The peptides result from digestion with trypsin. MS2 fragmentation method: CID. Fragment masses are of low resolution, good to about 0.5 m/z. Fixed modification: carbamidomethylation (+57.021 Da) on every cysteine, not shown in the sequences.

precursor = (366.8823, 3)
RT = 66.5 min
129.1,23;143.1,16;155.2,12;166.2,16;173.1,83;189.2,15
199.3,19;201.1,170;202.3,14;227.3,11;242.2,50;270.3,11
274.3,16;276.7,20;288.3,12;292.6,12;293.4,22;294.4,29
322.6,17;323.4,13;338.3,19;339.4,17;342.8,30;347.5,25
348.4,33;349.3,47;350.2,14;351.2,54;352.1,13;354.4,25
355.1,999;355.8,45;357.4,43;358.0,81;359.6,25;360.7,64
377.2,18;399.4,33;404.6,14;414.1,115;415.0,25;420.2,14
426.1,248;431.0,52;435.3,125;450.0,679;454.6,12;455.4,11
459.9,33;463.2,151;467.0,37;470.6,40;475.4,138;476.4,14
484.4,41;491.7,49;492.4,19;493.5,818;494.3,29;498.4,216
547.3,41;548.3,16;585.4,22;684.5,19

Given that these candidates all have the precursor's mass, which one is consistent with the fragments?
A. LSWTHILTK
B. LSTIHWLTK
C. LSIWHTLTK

B, i.e. LSTIHWLTK.

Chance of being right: 99%
Explained peaks:
547.3  y4
342.8  y5++
399.4  y6++
450.0  y7++
493.5  y8++
201.1  b2
276.7  b5++
426.1  b7++
129.1  y1-H2O
173.1  a2
548.3  y4 isotope